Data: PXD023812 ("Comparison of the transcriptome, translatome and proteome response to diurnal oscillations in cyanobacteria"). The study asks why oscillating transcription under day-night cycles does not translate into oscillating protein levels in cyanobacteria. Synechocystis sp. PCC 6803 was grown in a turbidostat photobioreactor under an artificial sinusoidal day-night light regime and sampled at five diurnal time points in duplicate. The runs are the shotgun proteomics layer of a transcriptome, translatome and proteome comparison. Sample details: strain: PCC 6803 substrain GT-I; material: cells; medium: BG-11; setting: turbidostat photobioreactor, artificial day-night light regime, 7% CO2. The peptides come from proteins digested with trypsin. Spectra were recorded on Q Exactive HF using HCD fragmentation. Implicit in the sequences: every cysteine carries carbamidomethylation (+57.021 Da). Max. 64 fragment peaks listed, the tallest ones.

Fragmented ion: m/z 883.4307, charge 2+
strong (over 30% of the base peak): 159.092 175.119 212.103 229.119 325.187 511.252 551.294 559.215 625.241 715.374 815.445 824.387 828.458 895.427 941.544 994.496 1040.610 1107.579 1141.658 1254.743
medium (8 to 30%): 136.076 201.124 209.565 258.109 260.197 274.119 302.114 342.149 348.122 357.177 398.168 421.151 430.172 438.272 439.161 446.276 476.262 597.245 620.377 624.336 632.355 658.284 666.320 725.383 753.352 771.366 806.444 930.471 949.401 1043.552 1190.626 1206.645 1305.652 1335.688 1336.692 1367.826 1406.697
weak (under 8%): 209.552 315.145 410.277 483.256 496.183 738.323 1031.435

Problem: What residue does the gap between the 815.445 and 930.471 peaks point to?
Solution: Gap 115.026: aspartate (D), residue mass 115.027.

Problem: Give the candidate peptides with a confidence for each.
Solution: EVMTDFLDPEIGLMR (confidence 0.99)

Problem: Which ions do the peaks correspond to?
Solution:
175.119: y1+
476.262: y4+
815.445: y7+
930.471: y8+
1043.552: y9+
1190.626: y10+
1305.652: y11+
1406.697: y12+
229.119: b2+
342.149: b3-H2O+
201.124: a2+
Probable second peptide in the scan: DWQEVLVAASDGTFAR [z=2] - b2+ 302.114, b3+ 430.172, y5+ 551.294, b4+ 559.215, b5+ 658.284, y6+ 666.320, y7+ 753.352, b6+ 771.366, y8+ 824.387, y9+ 895.427, y10+ 994.496, y11+ 1107.579, y12+ 1206.645, y13+ 1335.688